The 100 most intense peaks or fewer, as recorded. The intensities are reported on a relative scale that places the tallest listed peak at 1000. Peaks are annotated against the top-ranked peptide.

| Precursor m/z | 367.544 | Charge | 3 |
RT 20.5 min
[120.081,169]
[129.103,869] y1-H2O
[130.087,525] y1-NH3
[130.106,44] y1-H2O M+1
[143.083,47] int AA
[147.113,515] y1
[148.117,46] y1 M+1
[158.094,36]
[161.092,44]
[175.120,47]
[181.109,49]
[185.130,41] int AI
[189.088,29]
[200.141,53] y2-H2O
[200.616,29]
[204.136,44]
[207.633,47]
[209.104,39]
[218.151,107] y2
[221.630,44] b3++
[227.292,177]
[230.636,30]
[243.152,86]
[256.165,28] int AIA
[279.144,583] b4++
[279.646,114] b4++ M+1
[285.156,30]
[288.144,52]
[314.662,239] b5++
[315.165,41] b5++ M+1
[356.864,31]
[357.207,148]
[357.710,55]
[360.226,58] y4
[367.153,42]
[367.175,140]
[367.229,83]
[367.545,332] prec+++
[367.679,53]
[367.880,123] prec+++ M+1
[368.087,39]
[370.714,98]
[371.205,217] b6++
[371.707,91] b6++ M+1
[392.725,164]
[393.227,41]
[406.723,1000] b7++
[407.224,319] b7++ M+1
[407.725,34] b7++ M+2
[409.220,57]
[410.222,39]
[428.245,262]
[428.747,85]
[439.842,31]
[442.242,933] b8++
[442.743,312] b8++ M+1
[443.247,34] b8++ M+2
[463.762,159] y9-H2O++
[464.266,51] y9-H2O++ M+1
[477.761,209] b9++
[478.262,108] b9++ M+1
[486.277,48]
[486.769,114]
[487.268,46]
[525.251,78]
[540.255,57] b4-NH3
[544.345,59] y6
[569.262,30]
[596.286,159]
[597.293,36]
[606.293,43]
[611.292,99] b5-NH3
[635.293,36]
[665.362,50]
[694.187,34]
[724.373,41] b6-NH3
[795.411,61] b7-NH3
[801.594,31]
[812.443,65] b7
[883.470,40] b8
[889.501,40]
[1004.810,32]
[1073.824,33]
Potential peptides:
#1 RREDAIAAAK | 99%
PTMs: none
Theoretical neutral mass: 1099.6098 Da
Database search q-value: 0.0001

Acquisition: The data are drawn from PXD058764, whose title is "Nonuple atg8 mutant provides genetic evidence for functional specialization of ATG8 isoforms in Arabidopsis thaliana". This sample is of Arabidopsis thaliana origin. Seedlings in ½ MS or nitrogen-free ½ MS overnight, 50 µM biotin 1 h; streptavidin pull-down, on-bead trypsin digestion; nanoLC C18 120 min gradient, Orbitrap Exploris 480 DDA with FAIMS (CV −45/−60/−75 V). Sample conditions: strain: Col-0; material: seedlings, 7-day-old; extract: streptavidin pull-down of biotinylated proteins, on-bead trypsin digest. Protein cleavage by trypsin. Acquisition details: instrument Orbitrap Exploris 480, fragmentation HCD.